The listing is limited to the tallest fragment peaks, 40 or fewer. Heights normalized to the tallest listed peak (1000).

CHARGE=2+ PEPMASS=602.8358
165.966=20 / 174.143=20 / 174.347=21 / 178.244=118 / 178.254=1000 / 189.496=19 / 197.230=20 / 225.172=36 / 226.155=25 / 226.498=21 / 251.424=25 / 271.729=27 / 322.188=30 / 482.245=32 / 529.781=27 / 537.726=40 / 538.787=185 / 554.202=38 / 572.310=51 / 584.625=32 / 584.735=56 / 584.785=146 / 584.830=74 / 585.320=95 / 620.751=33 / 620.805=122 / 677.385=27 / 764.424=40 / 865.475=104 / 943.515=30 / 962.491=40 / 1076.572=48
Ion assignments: 538.787: y10 2+, 865.475: y8, 1076.572: y10, 764.424: y7, 962.491: y9-NH3, 322.188: b3-H2O, 529.781: y10-H2O 2+, 226.155: b2
Peptide: KPNTSSKRSSL (99%)
Modifications: none
Elemental formula: C49H89N17O18
Error: -0.1 ppm
Backbone bonds with an ion: 4 of 10
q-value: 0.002
Protein match: GPI ethanolamine phosphate transferase, stabilizing subunit (PIGF, Q07326)
Protein's organism: Homo sapiens
Observed mass: 1203.657 Da

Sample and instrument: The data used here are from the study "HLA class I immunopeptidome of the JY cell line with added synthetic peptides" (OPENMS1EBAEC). Species sampled: Homo sapiens. HLA class I immunopeptidome of the JY cell line was measured with synthetic tumor-associated peptides (TUMAPs) spiked in at different amounts. The design is a dilution series of the added peptides with triplicate runs per level. Experimental condition: strain: JY cell line. Data were acquired on peptides that had not been treated with a protease. Note that fragmentation was by CID.